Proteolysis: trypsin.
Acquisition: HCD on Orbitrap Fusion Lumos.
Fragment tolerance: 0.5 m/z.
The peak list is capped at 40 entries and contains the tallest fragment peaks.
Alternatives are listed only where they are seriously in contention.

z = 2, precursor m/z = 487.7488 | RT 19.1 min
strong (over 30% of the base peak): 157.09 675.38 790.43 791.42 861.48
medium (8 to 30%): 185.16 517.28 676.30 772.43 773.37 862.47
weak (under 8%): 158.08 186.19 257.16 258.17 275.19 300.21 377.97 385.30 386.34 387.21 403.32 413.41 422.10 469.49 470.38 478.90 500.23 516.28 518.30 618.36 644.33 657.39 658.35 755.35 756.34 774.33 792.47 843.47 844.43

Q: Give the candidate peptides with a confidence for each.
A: LADGTNQQK
Probability correct: 0.99
Other contenders: n/a

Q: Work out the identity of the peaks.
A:
- 790.43: y7
- 861.48: y8
- 791.42: y7 13C
- 157.09: a2
- 675.38: y6
- 862.47: y8 13C
- 185.16: b2
- 676.30: y6 13C
- 773.37: y7-NH3
- 772.43: y7-H2O
- 517.28: y4
- 844.43: y8-NH3
- 618.36: y5
- 843.47: y8-H2O
- 300.21: b3
- 258.17: y2-NH3
- 774.33: y7-NH3 13C
- 275.19: y2
- 403.32: y3
- 478.90: prec-H2O(2+)
- 658.35: y6-NH3
- 257.16: y2-H2O
- 500.23: y4-NH3
- 518.30: y4 13C
- 385.30: y3-H2O
- 657.39: y6-H2O

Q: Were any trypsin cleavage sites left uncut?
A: There are none.